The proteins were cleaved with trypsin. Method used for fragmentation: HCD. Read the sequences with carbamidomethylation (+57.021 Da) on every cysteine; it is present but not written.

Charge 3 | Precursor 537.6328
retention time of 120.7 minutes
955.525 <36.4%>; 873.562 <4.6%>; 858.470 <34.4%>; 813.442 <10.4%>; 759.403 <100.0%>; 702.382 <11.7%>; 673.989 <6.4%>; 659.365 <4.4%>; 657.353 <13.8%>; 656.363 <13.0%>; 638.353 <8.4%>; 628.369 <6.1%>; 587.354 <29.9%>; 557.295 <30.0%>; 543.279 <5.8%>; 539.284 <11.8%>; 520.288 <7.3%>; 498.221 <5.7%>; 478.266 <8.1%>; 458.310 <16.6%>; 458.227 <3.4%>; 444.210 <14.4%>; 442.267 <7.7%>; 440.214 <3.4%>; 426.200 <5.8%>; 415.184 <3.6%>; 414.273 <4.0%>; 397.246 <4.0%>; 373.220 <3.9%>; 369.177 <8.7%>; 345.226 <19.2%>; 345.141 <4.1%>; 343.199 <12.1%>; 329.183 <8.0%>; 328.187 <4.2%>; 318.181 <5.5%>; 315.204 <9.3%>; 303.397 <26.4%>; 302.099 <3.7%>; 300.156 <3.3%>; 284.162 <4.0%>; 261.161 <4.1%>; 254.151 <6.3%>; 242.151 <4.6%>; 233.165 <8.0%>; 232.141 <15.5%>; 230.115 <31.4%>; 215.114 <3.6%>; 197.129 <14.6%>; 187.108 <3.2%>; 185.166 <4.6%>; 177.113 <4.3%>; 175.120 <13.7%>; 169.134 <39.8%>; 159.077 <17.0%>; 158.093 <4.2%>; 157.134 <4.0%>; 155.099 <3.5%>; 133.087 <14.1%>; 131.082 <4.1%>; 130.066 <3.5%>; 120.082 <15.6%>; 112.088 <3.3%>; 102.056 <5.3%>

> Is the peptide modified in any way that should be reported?
Modifications to report: none.

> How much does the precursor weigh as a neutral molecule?
Take the m/z, subtract 1.00728, multiply what remains by 3, and you get 1609.877 Da.

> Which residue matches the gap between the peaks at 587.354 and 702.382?
Subtraction gives 115.028, which matches the residue mass of aspartate (D) (115.027).

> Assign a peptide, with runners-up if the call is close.
TGAIVDVPVGDELLGR (prob. 0.99)

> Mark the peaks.
175.12	y1+
232.14	y2+
345.23	y3+
458.31	y4+
587.35	y5+
702.38	y6+
759.40	y7+
858.47	y8+
955.53	y9+
478.27	y9++
159.08	b2+
230.12	b3+
343.20	b4+
442.27	b5+
557.30	b6+
656.36	b7+
158.09	y1-NH3+
215.11	y2-NH3+
539.28	b6-H2O+
638.35	b7-H2O+
131.08	a2+
315.20	a4+
414.27	a5+
628.37	a7+
169.13	int(VP-CO)
197.13	int(VP)
242.15	int(GAI)
254.15	int(PVG)
302.10	int(GDE)
328.19	int(IVD)
369.18	int(PVGD)
415.18	int(GDEL)
498.22	int(PVGDE)
102.06	immonium E
112.09	immonium R-NH3

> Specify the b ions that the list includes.
b2, b3, b4, b5, b6 and b7.